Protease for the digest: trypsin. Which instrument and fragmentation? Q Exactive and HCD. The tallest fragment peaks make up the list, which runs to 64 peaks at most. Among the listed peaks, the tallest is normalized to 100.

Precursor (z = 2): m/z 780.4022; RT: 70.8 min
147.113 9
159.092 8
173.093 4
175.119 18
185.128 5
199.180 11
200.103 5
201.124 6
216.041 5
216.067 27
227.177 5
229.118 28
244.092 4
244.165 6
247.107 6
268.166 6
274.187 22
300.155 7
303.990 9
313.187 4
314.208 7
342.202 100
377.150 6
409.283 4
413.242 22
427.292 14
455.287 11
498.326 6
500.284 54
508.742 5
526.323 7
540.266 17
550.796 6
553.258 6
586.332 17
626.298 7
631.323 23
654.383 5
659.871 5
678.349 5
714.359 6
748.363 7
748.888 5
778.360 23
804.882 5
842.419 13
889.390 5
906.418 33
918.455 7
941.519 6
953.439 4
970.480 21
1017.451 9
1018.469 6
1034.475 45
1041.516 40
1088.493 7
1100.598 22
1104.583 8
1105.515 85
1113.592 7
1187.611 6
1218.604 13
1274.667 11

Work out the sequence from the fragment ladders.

The precursor m/z of 780.4022 at charge 2+ translates to a neutral mass of 1558.790 Da.

y ladder, read from the C-terminal end, beginning with water plus a proton (19.018):
y1 175.119: +156.101 = R
y2 274.187: +99.068 = V
y4 500.284: +226.097 = tentatively E + P, order unknown
y5 631.323: +131.039 = M
y6 778.360: +147.037 = M(+15.99)
y7 906.418: +128.058 = Q
y8 1034.475: +128.057 = Q
y9 1105.515: +71.040 = A
y10 1218.604: +113.089 = L/I
MH+ - last y ion: 341.19 = a gap, not read here

b series, read from the N-terminus, beginning at a proton (1.007):
b2 229.118: +228.111 = tentatively D + L/I, or E + V, or M + P, order unknown
b3 342.202: +113.084 = L/I
b4 455.287: +113.085 = L/I
b5 526.323: +71.036 = A
b6 654.383: +128.060 = Q

Partial sequence: <gap 228.111>LLAQQM(ox)M<gap 226.097>VR. I and L are not distinguished.

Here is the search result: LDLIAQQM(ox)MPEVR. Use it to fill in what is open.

The gap of 228.111 is LD, calculated 228.111.
The gap of 226.097 is PE, calculated 226.095.
Total: 1558.785 Da calculated, 1558.790 Da from the precursor.

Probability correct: 0.98
Peaks accounted for: {"175.12": "y1", "185.13": "int(IA)", "199.18": "int(LI-CO)", "200.10": "int(AQ)", "201.12": "a2", "227.18": "int(LI)", "229.12": "b2", "274.19": "y2", "313.19": "int(IAQ)", "314.21": "a3", "342.20": "b3", "413.24": "int(DLIA)", "427.29": "a4", "455.29": "b4", "498.33": "a5", "500.28": "y4", "508.74": "y8-H2O++", "526.32": "b5", "553.26": "y9++", "631.32": "y5", "654.38": "b6", "714.36": "y6-CH4SO", "778.36": "y6", "842.42": "y7-CH4SO", "889.39": "y7-NH3", "906.42": "y7", "970.48": "y8-CH4SO", "1017.45": "y8-NH3", "1034.48": "y8", "1041.52": "y9-CH4SO", "1088.49": "y9-NH3", "1105.52": "y9", "1218.60": "y10"}